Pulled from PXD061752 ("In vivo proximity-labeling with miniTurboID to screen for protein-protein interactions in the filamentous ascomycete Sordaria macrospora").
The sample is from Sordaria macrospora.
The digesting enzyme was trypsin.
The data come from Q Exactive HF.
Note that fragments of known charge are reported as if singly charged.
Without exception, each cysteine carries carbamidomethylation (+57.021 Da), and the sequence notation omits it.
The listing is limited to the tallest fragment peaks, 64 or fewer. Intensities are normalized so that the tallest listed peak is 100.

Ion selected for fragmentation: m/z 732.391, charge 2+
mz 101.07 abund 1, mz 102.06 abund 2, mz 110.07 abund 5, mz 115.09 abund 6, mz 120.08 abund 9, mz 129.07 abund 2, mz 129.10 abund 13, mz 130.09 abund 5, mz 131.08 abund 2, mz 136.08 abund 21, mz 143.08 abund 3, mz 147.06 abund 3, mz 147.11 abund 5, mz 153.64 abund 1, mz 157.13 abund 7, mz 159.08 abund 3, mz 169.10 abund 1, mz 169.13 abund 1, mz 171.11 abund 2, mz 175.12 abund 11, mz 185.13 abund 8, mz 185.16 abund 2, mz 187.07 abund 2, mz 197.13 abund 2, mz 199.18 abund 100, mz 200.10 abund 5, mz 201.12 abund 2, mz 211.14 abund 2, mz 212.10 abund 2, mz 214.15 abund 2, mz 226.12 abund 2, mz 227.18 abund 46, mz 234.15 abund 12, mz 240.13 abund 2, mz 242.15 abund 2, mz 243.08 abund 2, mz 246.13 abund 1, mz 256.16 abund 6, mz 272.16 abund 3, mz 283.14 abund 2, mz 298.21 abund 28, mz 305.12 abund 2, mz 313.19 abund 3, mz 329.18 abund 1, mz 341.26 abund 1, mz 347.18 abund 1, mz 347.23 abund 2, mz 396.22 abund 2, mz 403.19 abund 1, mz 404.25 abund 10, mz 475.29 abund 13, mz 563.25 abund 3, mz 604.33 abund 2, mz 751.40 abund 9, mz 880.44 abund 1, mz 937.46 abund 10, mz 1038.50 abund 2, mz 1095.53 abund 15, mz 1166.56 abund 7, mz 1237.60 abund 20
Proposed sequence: IIAAGTGEFEAGISK
How sure: near certain
Close rivals: none found
PTMs: none; Calculated monoisotopic mass: 1462.7668 Da; Explained intensity: 83%; Cleavages seen: 13 of 14; From protein: Elongation factor 1-alpha (TEF, Q09069); Position in protein: 116-130; Neutral mass: 1462.767 Da; Peptide ends: one end was not made by the enzyme
Assignments: {"147.11": "y1", "234.15": "y2", "347.23": "y3", "404.25": "y4", "475.29": "y5", "604.33": "y6", "751.40": "y7", "880.44": "y8", "937.46": "y9", "1038.50": "y10", "1095.53": "y11", "1166.56": "y12", "1237.60": "y13", "227.18": "b2", "298.21": "b3", "129.10": "y1-18", "130.09": "y1-17", "199.18": "a2", "101.07": "internal AG-28", "115.09": "internal AA-28", "129.07": "internal AG", "131.08": "internal GT-28", "143.08": "internal AA", "157.13": "internal IA-28", "159.08": "internal GT", "171.11": "internal GI", "185.13": "internal IA", "187.07": "internal GE", "200.10": "internal AAG", "201.12": "internal IS", "242.15": "internal AGI", "256.16": "internal IAA", "313.19": "internal IAAG", "329.18": "internal AGIS", "102.06": "immonium E", "120.08": "immonium F"}